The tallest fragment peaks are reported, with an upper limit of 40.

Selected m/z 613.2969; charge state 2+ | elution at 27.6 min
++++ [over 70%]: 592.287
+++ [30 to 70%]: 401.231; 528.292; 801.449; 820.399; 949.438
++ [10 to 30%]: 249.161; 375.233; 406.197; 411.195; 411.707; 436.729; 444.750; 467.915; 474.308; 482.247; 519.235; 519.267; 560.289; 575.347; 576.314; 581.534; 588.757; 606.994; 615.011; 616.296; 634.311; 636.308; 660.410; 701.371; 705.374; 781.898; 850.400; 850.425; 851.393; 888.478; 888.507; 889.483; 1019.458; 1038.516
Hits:
1. YLEDIAAQM[Oxidation]R | 90%
PTMs: oxidation on M9 | Matched intensity: 36% | Bond coverage: 4 of 9 | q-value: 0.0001 | Protein: ATP-dependent 6-phosphofructokinase (PFKP, E1BCW3) | Precursor neutral mass: 1224.579 Da | Order taken from the database: Y1-L2, A6-R10
Identified fragments: 592.287 (y5), 949.438 (y8), 820.399 (y7), 528.292 (y5-CH4SO), 705.374 (y6), 249.161 (a2), 616.296 (b5-H2O), 634.311 (b5), 406.197 (b3)

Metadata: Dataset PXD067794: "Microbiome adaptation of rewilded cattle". The sample under study is from Bos taurus. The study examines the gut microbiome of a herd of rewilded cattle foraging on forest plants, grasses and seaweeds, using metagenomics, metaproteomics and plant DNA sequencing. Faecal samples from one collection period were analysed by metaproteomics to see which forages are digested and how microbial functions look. Conditions of this sample: material: feces; setting: rewilded free-ranging herd, forest and coastal foraging; extract: microbial cell protein, in-gel tryptic digest. Digestion protease: trypsin. Instrument for these spectra: timsTOF Pro.